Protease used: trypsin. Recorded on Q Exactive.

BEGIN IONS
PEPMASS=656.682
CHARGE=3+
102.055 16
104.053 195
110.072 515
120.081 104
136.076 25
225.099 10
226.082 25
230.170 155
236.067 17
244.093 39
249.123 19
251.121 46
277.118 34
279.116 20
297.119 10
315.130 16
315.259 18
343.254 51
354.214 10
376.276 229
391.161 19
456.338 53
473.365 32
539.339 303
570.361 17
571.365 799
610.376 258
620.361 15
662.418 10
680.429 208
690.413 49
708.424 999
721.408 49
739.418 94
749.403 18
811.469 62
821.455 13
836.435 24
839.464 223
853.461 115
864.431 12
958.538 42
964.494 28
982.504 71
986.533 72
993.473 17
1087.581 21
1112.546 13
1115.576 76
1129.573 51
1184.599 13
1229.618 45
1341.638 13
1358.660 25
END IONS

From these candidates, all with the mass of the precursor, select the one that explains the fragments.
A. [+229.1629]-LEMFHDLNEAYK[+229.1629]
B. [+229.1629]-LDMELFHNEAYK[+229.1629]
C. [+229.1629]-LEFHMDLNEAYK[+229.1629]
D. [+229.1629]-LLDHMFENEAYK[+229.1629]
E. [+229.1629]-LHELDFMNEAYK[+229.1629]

Final answer: D, [+229.1629]-LLDHMFENEAYK[+229.1629]. Totals of matched b and y ions: 9 for A, 9 for B, 9 for C, 16 for D and 9 for E.

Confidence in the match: high, 99%
Peaks accounted for: 376.276 y_1 | 539.339 y_2 | 610.376 y_3 | 739.418 y_4 | 853.461 y_5 | 982.504 y_6 | 1129.573 y_7 | 343.254 b_1 | 456.338 b_2 | 571.365 b_3 | 708.424 b_4 | 839.464 b_5 | 986.533 b_6 | 1115.576 b_7 | 1229.618 b_8 | 1358.660 b_9 | 721.408 y_4-H2O | 836.435 y_5-NH3 | 964.494 y_6-H2O | 1112.546 y_7-NH3 | 690.413 b_4-H2O | 821.455 b_5-H2O | 1341.638 b_9-NH3 | 315.259 a_1 | 680.429 a_4 | 811.469 a_5 | 958.538 a_6 | 1087.581 a_7 | 226.082 internal-EN-H2O | 244.093 internal-EN | 249.123 internal-FE-CO | 251.121 internal-MF-CO | 277.118 internal-FE | 279.116 internal-MF | 297.119 internal-NEA-H2O | 315.130 internal-NEA | 391.161 internal-FEN | 102.055 immonium E | 104.053 immonium M | 110.072 immonium H | 120.081 immonium F | 136.076 immonium Y | 230.170 tag ion